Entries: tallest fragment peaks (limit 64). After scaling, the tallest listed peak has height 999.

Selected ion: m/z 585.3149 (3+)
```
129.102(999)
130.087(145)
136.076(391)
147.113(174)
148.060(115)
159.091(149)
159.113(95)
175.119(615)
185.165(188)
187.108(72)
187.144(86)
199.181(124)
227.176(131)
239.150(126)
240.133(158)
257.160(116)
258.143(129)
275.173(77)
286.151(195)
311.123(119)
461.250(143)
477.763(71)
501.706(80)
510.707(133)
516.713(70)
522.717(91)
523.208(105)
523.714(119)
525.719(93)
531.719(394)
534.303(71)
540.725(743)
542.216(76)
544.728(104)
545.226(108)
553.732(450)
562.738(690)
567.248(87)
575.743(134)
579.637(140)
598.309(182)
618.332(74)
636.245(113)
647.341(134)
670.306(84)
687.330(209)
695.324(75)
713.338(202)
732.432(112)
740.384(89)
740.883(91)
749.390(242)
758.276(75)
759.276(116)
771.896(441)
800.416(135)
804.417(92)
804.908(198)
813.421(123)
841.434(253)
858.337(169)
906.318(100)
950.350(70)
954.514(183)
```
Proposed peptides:
1. KQSVEDILKDHWQK | 99%
Chemical formula: C78H124N22O24 | Intensity explained: 41% | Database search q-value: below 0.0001 | Protein's organism: Mus musculus | Residues whose order the peaks leave open: S3-D6
What each peak is:
```
129.102(999) = y1-H2O
130.087(145) = y1-NH3
136.076(391) = ?
147.113(174) = y1
148.060(115) = ?
159.091(149) = W immonium
159.113(95) = ?
175.119(615) = ?
185.165(188) = ?
187.108(72) = ?
187.144(86) = ?
199.181(124) = ?
227.176(131) = ?
239.150(126) = b2-H2O
240.133(158) = b2-NH3
257.160(116) = b2
258.143(129) = y2-NH3
275.173(77) = y2
286.151(195) = ?
311.123(119) = ?
461.250(143) = y3
477.763(71) = y7^2
501.706(80) = ?
510.707(133) = ?
516.713(70) = ?
522.717(91) = ?
523.208(105) = ?
523.714(119) = ?
525.719(93) = ?
531.719(394) = ?
534.303(71) = y8^2
540.725(743) = ?
542.216(76) = ?
544.728(104) = ?
545.226(108) = ?
553.732(450) = ?
562.738(690) = ?
567.248(87) = ?
575.743(134) = ?
579.637(140) = p-NH3^3
598.309(182) = y4
618.332(74) = ?
636.245(113) = ?
647.341(134) = b11^2
670.306(84) = b6-NH3
687.330(209) = b6
695.324(75) = y5-H2O
713.338(202) = y5
732.432(112) = ?
740.384(89) = b12^2
740.883(91) = y12-NH3^2
749.390(242) = y12^2
758.276(75) = ?
759.276(116) = ?
771.896(441) = ?
800.416(135) = b7
804.417(92) = b13^2
804.908(198) = y13-NH3^2
813.421(123) = y13^2
841.434(253) = y6
858.337(169) = ?
906.318(100) = ?
950.350(70) = ?
954.514(183) = y7
```

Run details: Species: Mus musculus. Proteins were digested with trypsin. Peptides were fragmented with HCD and the spectra were recorded on Q Exactive HF.